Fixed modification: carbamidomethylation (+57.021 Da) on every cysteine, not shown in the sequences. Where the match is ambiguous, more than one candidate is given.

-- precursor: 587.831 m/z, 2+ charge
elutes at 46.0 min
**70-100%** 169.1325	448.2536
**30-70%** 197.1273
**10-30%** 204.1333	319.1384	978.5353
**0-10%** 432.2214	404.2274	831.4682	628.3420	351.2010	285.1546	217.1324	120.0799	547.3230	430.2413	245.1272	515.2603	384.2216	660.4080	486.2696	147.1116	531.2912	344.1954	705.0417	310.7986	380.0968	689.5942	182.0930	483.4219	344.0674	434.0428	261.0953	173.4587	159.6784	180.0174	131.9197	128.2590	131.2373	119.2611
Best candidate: [Delta:H(2)C(2)]-AVFGNLVPFGK
Conf.: 0.90
Runners-up: none
Calculated mass: 1173.6546 Da
Share of listed intensity explained: 87%
Backbone bonds with an ion: 8 of 10
Source protein: DUF2911 domain-containing protein (Fjoh_2778, A5FG64)
Protein's organism: Flavobacterium johnsoniae
Neutral mass: 1173.647 Da
Residues the ladder does not order: A1-V2, G4-N5
Identified fragments:
* 169.1325 = a2
* 448.2536 = y4
* 197.1273 = b2
* 204.1333 = y2
* 319.1384 = internal FGN
* 978.5353 = y9
* 432.2214 = internal FGNL
* 831.4682 = y8
* 628.3420 = b6
* 351.2010 = y3
* 285.1546 = internal GNL
* 217.1324 = internal PF-CO
* 120.0799 = immonium F
* 547.3230 = y5
* 430.2413 = y4-H2O
* 245.1272 = internal PF
* 515.2603 = b5
* 384.2216 = internal GNLV
* 660.4080 = y6
* 147.1116 = y1
* 344.1954 = b3

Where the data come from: Sample from Flavobacterium johnsoniae UW101. Experimental condition: strain: UW101; material: soluble fraction; extract: SDS-PAGE gel bands, trypsin digest. Digested with trypsin. Acquisition was done on Orbitrap Fusion Lumos.